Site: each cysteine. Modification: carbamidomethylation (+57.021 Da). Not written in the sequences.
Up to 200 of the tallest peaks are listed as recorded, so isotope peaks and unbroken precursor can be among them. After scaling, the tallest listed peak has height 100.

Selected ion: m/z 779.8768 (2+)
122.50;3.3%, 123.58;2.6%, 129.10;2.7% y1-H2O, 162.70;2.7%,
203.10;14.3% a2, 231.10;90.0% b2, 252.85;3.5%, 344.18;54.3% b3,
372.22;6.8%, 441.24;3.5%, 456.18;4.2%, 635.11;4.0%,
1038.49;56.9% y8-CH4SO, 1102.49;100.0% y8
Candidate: TEIIPYQEM(+15.99)YQK (fairly high)
PTMs: oxidation on M9
Calculated monoisotopic mass: 1557.7385 Da
Precursor mass error: +0.4 ppm
Backbone bonds with an ion: 3 of 11
Order taken from the database: T1-E2, P5-K12

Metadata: Source species: Paramecium tetraurelia. Proteolysis: trypsin. Spectra from timsTOF Pro 2.